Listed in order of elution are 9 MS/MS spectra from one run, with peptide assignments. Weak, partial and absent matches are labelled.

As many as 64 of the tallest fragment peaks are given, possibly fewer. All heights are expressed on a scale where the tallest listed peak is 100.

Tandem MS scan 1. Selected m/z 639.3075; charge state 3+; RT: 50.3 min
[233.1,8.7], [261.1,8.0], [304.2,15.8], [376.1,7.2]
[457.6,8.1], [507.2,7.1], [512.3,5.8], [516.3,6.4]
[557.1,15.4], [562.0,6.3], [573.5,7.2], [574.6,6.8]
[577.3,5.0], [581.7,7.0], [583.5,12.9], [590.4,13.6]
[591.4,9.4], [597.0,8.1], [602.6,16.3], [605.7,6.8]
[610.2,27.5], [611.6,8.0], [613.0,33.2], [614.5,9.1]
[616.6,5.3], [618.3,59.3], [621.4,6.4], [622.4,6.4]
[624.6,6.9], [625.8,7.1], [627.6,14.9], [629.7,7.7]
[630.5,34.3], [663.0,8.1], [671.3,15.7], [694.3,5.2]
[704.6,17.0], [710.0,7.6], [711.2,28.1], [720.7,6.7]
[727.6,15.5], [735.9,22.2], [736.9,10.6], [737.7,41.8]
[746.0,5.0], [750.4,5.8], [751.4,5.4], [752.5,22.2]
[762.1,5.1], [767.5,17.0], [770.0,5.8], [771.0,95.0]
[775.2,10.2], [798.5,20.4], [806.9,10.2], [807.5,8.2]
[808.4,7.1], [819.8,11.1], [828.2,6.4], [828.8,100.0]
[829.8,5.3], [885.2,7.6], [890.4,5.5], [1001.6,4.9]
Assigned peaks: y14²⁺ 828.8, y13²⁺ 771.0, y10²⁺ 613.0, y6 798.5, y2 304.2, y11²⁺ 671.3, y9²⁺ 557.1, y15³⁺ 590.4, b14²⁺ 806.9, a2 233.1, b2 261.1, b3 376.1, y8²⁺ 507.2, y4 516.3
Proposed peptide: M[+15.9949]LDAEDIVNTPK[+57.0215]PDER
Chance of being right: 0.65
Also possible: M[+15.9949]LDAEDIVNTPKPD[+57.0215]ER (confidence 0.10)

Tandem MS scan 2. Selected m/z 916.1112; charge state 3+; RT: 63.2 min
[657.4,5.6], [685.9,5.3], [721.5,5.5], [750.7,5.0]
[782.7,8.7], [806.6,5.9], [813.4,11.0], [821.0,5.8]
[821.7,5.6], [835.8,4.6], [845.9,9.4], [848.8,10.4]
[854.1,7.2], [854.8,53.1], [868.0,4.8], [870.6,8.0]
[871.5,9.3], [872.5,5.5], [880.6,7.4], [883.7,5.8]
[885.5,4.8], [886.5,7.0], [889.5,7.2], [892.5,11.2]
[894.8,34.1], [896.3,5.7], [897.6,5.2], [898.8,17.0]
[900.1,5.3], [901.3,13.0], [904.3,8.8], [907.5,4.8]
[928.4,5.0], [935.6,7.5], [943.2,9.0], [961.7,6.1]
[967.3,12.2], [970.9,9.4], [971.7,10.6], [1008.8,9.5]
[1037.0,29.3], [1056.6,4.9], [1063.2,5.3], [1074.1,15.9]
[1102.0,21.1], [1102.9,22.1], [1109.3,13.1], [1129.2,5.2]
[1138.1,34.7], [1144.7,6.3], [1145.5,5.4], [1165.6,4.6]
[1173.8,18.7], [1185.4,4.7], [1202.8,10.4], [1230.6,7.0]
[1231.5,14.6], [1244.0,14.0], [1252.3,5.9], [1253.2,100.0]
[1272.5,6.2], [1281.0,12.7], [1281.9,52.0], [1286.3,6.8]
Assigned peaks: y22³⁺ 854.8, y22²⁺ 1281.9, y19²⁺ 1138.1, y17²⁺ 1037.0, y18²⁺ 1102.9, y20²⁺ 1173.8, y21²⁺ 1231.5, y23³⁺ 892.5, y7 813.4, y16²⁺ 971.7, b15²⁺ 845.9, y14²⁺ 871.5, y8 928.4, y9 1056.6
Proposed peptide: AITDAAMMAEELK[+58.0055]KEQDTSAHLER
Chance of being right: 0.20
Also possible: AITDAAMMAEELKK[+58.0055]EQDTSAHLER (confidence 0.20)

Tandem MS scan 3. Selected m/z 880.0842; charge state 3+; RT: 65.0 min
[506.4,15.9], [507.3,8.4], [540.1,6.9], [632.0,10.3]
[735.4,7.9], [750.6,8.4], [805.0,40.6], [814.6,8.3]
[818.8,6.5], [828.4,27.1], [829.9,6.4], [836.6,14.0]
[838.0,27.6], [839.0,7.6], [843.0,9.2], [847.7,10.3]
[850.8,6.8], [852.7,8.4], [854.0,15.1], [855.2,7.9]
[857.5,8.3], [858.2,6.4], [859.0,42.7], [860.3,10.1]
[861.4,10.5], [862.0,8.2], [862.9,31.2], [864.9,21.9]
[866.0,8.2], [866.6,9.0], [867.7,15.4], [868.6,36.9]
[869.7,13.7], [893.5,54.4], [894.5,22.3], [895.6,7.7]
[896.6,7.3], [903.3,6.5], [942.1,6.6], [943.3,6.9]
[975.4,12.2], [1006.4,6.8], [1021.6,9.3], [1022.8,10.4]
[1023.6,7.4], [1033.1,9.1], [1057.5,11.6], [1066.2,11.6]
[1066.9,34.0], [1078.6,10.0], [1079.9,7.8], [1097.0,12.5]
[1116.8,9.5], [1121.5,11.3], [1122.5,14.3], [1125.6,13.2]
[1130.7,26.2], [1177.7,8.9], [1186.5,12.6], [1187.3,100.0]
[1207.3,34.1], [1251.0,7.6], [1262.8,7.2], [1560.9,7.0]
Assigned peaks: y20²⁺ 1187.3, y8 893.5, y18²⁺ or b18²⁺ 1066.9, y19²⁺ 1130.7, y8+i 894.5, y4 506.4, y7 836.6, y6 735.4
Proposed peptide: HQIQSYTC[+57.0215]EIDALK[+58.0055]GTNDSLMR
Chance of being right: 0.70

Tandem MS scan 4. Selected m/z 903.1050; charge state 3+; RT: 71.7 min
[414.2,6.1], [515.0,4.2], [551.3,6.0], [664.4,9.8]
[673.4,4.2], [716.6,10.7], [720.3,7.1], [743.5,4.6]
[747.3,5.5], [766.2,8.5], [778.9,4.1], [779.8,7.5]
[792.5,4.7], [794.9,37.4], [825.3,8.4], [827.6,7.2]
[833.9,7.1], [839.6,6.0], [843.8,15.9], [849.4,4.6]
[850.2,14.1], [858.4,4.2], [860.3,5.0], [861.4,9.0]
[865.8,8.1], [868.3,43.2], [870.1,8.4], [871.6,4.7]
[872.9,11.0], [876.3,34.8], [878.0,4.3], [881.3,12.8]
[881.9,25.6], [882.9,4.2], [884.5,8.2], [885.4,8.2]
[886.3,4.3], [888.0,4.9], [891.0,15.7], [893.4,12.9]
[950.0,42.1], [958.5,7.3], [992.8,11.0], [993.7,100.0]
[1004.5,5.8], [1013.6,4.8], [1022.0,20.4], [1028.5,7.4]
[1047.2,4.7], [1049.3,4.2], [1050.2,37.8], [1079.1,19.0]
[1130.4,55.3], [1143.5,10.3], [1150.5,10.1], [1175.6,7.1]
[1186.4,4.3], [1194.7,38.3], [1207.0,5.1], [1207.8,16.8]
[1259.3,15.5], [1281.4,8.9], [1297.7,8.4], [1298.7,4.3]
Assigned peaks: b19²⁺ 1079.1, b21²⁺ 1207.8, b15²⁺ 843.8, y7 893.4, b20²⁺ 1143.5, y9 1150.5, y5 664.4, b22²⁺ or y22-H2O²⁺ 1281.4, y12²⁺ 766.2, y10 1297.7, b17²⁺ 958.5, y4 551.3, y8-NH3 1004.5, y6 792.5, y10+i 1298.7
Proposed peptide: KRIEGGSSN[+0.9840]VFSM[+15.9949]FEQTQIQEFK
Chance of being right: 0.60
Also possible: KRIEGGSSNVFSM[+15.9949]FEQ[+0.9840]TQIQEFK (confidence 0.10)

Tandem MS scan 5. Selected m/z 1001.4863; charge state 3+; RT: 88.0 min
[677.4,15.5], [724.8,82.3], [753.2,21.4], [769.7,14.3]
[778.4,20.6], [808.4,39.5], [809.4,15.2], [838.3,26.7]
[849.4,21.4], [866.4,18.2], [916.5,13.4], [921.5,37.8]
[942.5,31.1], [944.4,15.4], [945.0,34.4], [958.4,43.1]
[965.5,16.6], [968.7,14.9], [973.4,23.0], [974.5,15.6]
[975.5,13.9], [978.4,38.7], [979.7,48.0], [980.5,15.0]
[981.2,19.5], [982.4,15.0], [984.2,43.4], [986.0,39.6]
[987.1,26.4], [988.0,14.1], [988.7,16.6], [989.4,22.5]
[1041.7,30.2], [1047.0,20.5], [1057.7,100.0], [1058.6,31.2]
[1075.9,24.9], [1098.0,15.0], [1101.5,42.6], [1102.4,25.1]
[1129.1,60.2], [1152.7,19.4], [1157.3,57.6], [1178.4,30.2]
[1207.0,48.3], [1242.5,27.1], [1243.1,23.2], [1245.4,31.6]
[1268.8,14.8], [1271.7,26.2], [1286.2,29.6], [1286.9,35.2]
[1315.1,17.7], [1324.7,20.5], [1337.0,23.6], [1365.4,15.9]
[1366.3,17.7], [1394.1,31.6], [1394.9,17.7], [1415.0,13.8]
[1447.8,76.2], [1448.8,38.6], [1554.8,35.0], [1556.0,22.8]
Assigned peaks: none made
Proposed peptide: no reliable match

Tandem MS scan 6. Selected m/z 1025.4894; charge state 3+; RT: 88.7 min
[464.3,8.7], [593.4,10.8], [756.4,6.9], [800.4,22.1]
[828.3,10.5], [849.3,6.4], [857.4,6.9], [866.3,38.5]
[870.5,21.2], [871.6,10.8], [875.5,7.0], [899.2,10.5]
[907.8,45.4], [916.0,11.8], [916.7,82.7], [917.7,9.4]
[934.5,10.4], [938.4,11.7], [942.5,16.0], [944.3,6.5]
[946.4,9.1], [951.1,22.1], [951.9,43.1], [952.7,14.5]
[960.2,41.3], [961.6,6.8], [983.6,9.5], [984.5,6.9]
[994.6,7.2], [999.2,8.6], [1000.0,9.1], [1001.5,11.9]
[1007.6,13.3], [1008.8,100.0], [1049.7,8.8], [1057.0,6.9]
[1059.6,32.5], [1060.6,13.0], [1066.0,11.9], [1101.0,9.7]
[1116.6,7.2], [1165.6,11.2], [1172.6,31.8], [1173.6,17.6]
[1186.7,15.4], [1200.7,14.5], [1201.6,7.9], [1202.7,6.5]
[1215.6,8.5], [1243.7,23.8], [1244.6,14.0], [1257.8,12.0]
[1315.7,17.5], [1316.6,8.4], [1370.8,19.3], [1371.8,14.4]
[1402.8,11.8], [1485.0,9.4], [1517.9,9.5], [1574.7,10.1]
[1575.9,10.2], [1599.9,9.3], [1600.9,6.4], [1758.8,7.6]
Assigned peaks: b18²⁺ 907.8, b9 870.5, b9+i 871.6, y23²⁺ or b23²⁺ 1215.6, y24³⁺ 849.3
Proposed peptide: GLEDLDGGLGSC[+57.0215]LPSDDLPFLEEPASGRR with an M+2 precursor
Chance of being right: 0.50

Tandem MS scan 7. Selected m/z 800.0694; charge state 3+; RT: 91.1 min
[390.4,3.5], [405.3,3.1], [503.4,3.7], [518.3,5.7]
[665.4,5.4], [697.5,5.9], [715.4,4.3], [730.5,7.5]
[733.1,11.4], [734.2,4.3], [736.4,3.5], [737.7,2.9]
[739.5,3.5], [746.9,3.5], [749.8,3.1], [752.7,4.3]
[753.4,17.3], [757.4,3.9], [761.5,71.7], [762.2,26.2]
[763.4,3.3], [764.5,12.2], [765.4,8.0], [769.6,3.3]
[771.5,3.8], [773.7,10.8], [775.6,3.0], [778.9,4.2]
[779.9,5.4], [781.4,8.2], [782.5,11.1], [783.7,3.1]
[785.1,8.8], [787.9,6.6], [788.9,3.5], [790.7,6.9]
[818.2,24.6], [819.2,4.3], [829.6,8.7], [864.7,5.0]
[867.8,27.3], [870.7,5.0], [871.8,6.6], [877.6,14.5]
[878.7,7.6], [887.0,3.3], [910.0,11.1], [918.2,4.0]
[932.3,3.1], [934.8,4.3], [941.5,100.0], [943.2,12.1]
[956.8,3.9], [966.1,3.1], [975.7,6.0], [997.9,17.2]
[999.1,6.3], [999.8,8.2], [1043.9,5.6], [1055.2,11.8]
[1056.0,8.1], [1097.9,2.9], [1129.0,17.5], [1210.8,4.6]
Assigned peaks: y17²⁺ 941.5, y14²⁺ 761.5, y16²⁺ 867.8, y15²⁺ 818.2, y20²⁺ 1129.0, y18²⁺ 997.9, b8 877.6, b7 764.5, y19²⁺ 1055.2, y13²⁺ 733.1, b15-H2O²⁺ 781.4, b8+i 878.7, y12²⁺ 697.5, b5 518.3, b6 665.4, y6-NH3 715.4, b4 405.3
Proposed peptide: AAFDIFVLGAEDGC[+57.0215]ISTK[+57.0215]ELGK
Chance of being right: 0.35
Also possible: AAFDIFVLGAEDGC[+57.0215]ISTKE[+57.0215]LGK (confidence 0.25)

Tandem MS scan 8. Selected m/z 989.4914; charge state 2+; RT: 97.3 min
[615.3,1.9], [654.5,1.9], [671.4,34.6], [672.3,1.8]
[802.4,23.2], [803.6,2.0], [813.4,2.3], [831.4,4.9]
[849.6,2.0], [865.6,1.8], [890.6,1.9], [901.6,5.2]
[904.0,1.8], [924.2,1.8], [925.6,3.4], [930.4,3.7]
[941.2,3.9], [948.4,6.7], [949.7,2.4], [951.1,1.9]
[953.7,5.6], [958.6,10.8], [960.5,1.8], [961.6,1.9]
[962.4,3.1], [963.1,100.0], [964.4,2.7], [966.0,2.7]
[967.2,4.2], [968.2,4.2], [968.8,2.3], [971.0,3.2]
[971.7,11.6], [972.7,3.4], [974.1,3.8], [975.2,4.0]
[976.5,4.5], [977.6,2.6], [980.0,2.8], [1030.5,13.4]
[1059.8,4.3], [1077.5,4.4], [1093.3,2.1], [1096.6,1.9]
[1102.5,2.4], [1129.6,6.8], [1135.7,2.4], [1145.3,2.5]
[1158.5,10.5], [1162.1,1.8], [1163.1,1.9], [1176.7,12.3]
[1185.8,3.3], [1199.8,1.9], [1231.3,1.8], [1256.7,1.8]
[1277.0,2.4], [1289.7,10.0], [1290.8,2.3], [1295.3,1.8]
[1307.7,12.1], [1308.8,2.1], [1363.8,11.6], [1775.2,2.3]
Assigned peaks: none made
Proposed peptide: none found

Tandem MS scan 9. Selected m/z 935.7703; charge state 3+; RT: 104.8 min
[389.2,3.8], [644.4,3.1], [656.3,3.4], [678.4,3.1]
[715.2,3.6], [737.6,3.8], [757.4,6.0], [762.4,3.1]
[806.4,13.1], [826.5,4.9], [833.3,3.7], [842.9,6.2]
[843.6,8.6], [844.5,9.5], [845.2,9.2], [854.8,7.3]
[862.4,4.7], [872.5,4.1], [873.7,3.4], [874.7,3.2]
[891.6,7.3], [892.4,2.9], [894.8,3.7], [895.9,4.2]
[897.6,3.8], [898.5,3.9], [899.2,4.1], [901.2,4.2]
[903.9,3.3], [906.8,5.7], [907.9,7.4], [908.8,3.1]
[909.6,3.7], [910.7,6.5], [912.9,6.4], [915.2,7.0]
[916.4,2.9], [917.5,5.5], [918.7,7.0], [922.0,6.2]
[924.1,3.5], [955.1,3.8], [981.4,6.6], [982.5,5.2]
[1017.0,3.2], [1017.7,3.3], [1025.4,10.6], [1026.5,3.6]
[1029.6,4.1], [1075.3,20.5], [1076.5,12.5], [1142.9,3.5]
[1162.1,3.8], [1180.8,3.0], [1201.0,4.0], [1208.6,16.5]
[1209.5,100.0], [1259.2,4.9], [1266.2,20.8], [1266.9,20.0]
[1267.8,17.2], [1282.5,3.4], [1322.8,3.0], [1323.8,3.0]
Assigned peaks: y22²⁺ 1209.5, y19²⁺ 1075.3, y23²⁺ 1266.9, y18²⁺ 1025.4, b8 844.5, y23³⁺ 845.2, y15²⁺ 843.6, y7 891.6, b7 757.4, b8-H2O 826.5, b3 389.2, b6 656.3, y6 762.4, y7+i 892.4
Proposed peptide: IC[+57.0215]DPGLTSFEPEALGN[+0.9840]LVEGMDFHR
Chance of being right: 0.50
Also possible: IC[+57.0215]DPGLTSFEPEALGNLVEGMDFHR with an M+1 precursor (confidence 0.25)

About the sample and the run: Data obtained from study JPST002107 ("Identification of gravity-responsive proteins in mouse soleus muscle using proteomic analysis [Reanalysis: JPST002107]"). The biological source of the sample is Mus musculus. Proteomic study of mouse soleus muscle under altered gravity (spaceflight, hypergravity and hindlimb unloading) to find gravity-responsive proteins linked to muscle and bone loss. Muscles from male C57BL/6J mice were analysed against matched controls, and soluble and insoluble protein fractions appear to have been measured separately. The proteins were cleaved with trypsin. Recorded with CID fragmentation (instrument: LTQ Orbitrap Elite). Fragment masses are of low resolution, good to about 0.5 m/z.